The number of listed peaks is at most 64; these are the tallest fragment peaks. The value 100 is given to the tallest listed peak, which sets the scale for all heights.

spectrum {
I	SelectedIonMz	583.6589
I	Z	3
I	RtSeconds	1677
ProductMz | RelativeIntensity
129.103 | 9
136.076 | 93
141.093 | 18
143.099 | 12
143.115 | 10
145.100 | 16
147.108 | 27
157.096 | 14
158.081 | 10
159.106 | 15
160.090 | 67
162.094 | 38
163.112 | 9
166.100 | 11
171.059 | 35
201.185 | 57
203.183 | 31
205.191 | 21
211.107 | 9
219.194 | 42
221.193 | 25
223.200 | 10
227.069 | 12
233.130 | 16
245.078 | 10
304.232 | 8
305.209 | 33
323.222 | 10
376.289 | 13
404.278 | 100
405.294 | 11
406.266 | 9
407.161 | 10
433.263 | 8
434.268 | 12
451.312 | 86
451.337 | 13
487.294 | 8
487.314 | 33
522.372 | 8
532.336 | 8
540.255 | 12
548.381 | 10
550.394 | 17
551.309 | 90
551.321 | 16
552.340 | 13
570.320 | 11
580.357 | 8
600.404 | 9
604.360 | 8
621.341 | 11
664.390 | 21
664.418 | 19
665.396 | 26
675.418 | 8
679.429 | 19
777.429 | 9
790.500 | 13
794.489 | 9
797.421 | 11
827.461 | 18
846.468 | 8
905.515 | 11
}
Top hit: [iTRAQ8plex]-VM[Oxidation]IYQDEVK[iTRAQ8plex] (confident, 99%)
Modifications: an iTRAQ 8-plex tag on the N-terminus, oxidation on M2 and an iTRAQ 8-plex tag on K9 | Formula: C64[13C]14H129N17[15N]2O23S | Calculated mass: 1747.9640 Da | Precursor mass error: -5.2 ppm | Explained intensity: 32% | Bonds covered: 7 of 8 | Protein: Caveolae-associated protein 1 (Cavin1, O54724) | Observed mass: 1747.955 Da | Order not shown by the fragments: Q5-D6
Explained peaks: 136.076 Y immonium | 376.289 a1 | 404.278 b1 | 451.312 y1 | 487.314 b2-CH4SO | 550.394 y2 | 551.321 b2 | 600.404 b3-CH4SO | 664.390 b3 | 679.429 y3 | 777.429 y4-NH3 | 827.461 b4

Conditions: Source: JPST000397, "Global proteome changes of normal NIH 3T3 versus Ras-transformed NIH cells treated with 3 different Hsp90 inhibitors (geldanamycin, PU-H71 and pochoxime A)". This one is from Mus musculus. Digest: trypsin. Source instrument: TripleTOF 5600.